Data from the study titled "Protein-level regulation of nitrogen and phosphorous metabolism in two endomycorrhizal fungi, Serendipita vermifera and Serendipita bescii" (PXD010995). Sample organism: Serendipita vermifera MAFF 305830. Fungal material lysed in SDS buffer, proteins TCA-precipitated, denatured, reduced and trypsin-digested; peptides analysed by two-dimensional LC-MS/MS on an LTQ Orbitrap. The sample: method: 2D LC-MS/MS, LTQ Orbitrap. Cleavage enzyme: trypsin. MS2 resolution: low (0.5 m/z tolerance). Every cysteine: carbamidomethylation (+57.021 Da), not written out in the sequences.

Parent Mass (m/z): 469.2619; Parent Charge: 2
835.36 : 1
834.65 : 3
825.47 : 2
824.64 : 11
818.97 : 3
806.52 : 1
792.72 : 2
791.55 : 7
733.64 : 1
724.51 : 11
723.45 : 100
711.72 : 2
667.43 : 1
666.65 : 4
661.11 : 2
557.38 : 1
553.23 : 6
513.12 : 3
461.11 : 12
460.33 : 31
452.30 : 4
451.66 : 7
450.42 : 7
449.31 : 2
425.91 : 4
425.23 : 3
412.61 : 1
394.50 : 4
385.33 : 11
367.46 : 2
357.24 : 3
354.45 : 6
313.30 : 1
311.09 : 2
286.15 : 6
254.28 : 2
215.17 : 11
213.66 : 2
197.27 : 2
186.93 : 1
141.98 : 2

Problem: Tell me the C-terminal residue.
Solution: Lysine, written K.

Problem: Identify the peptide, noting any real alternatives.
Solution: ITGLQFMK (confidence 99%)

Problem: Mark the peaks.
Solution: 723.45 is y6; 460.33 is prec-H2O 2+; 724.51 is y6 iso1; 215.17 is b2; 385.33 is b4; 824.64 is y7; 791.55 is b7; 553.23 is y4; 357.24 is a4; 425.23 is y3; 825.47 is y7 iso1; 197.27 is b2-H2O; 367.46 is b4-H2O; 792.72 is b7 iso1

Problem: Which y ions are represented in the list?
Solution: y3, y4, y6 and y7.

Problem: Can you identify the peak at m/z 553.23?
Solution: Peak m/z 553.23 -> y4: the last 4 residues (QFMK), charge 1+.

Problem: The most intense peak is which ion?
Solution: That's y6 at m/z 723.45, in other words the last 6 residues (GLQFMK), charge 1+.

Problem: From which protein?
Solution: Macrofage activating glycoprotein (M408DRAFT_332704, A0A0C2W8Q9), residues 114 to 121.